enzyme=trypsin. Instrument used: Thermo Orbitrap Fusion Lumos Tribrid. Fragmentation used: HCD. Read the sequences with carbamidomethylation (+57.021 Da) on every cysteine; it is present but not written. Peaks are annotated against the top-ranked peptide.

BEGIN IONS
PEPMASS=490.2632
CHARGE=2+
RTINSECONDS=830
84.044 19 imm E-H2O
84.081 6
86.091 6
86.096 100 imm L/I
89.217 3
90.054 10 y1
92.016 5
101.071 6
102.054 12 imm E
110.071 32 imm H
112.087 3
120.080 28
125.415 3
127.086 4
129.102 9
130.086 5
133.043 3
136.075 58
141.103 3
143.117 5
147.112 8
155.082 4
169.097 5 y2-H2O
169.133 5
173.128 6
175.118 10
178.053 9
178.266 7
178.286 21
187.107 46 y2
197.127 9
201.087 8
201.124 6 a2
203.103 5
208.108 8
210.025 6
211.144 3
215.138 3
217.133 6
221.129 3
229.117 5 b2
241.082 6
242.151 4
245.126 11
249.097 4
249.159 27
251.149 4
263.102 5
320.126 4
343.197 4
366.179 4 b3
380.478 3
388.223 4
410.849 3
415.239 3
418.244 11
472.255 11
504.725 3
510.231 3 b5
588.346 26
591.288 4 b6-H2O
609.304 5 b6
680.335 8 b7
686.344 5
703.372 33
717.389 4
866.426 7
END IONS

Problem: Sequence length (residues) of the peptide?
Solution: 10 residues in total.

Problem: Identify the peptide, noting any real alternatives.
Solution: VEHGSVALPA
Conf.: near certain, 99%

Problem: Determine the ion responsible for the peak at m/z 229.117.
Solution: The signal at m/z 229.117 corresponds to b2, namely the first 2 residues (VE), charge 1+.

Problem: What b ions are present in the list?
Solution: b2, b3, b5, b6 and b7.

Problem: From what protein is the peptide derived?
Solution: Talin-1 (TLN1, Q9Y490), residues 442 to 451.

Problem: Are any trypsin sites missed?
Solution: Missed cleavages: none.